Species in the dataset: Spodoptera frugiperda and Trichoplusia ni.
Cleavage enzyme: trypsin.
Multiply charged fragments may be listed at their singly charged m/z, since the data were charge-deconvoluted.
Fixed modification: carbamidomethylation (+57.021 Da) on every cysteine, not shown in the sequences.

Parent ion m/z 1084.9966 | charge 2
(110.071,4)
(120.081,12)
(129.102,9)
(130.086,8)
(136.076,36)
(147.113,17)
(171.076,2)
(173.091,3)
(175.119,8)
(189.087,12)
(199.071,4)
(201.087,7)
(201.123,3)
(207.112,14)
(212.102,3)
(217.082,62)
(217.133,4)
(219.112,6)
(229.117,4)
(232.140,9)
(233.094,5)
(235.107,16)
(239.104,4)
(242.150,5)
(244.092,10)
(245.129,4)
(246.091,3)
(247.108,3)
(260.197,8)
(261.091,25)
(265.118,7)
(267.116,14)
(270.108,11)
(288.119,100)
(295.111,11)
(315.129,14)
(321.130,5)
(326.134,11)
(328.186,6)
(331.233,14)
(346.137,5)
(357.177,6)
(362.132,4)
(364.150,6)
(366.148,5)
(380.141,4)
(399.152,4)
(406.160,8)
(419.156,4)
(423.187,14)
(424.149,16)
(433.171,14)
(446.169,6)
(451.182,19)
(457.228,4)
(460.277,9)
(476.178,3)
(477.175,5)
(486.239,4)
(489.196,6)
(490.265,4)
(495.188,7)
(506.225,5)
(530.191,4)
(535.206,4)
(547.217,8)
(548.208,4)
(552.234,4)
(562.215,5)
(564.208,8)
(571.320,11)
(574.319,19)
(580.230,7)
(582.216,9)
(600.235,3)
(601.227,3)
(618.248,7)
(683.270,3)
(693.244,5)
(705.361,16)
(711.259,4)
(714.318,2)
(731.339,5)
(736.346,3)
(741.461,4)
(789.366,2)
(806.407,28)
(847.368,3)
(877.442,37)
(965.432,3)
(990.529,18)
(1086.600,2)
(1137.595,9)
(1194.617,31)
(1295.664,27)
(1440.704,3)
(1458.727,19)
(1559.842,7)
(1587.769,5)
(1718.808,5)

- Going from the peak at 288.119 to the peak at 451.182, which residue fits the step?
  Gap 163.063: tyrosine (Y), residue mass 163.063.

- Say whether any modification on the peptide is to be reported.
  No, none to report.

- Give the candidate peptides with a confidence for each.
  SEAYMEYTGFIATMNEAIK, confident, 99%

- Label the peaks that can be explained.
  b3 = 288.119, b2 = 217.082, y8 = 877.442, imm(Y) = 136.076, y11 = 1194.617, y7 = 806.407, y12 = 1295.664, int. ME = 261.091, y5 = 574.319, b4 = 451.182, y13 = 1458.727, y9 = 990.529, y1 = 147.113, y6 = 705.361, int. AY = 235.107, int. YM-CO = 267.116, int. NEA = 315.129, b4-H2O = 433.171, a4 = 423.187, y3 = 331.233, int. AY-CO = 207.112, imm(F) = 120.081, a2 = 189.087, int. YM = 295.111, b3-H2O = 270.108, int. NE = 244.092, y4 = 460.277, y10 = 1137.595, y1-H2O = 129.102, b5 = 582.216, b5-H2O = 564.208, y1-NH3 = 130.086, y2 = 260.197, int. EA = 201.087, int. YT = 265.118, int. EAYM = 495.188, int. EAY = 364.150, int. MNEA = 446.169, int. AYM = 366.148, y15 = 1718.808, int. TM = 233.094, y14 = 1587.769, int. EAY-H2O = 346.137, b6 = 711.259, b2-H2O = 199.071, a6 = 683.270, int. TMNE = 476.178, int. YT-H2O = 247.108, int. MN = 246.091, y13-H2O = 1440.704, int. AT = 173.091

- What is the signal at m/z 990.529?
  m/z 990.529 = y9; the last 9 residues (IATMNEAIK), charge 1+.

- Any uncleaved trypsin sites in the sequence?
  No, none.

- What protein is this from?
  Serine/threonine-protein phosphatase 2A activator (LOC118262483, A0A9R0EF00, Spodoptera frugiperda), residues 68 to 86.